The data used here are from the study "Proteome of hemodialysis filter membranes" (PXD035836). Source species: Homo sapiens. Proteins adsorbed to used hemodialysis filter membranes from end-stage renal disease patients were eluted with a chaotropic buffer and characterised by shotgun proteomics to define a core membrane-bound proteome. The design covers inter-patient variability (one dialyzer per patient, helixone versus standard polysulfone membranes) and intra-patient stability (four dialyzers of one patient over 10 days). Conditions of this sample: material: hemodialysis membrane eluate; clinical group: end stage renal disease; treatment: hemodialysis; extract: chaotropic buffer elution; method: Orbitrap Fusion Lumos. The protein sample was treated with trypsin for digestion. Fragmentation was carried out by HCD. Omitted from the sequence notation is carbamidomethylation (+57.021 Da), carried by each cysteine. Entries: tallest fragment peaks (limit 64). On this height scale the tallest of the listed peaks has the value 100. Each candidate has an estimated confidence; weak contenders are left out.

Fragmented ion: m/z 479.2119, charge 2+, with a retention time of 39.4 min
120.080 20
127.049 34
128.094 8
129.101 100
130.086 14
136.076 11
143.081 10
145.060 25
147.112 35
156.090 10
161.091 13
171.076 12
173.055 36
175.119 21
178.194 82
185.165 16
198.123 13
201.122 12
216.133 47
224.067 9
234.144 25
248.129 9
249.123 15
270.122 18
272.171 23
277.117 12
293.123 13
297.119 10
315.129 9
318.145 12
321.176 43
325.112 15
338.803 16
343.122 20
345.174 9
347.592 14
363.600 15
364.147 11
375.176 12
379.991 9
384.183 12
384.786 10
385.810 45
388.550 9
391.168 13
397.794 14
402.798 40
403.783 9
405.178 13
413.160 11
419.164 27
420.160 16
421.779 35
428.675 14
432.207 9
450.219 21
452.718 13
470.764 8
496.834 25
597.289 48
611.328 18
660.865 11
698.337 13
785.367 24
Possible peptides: {"GDSTFESKS": "high, 99%"}
Theoretical neutral mass: 956.4087 Da
Share of listed intensity explained: 28%
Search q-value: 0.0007
Protein's organism: Homo sapiens
Assignments: y(2) = 234.144 | y(3) = 321.176 | y(4) = 450.219 | y(5) = 597.289 | y(6) = 698.337 | y(7) = 785.367 | b(2) = 173.055 | y(2)-H2O = 216.133 | y(4)-H2O = 432.207 | y(7)-H2O++ = 384.183 | b(4)-H2O = 343.122 | a(2) = 145.060 | int. ESK = 345.174 | int. FES = 364.147 | immonium F = 120.080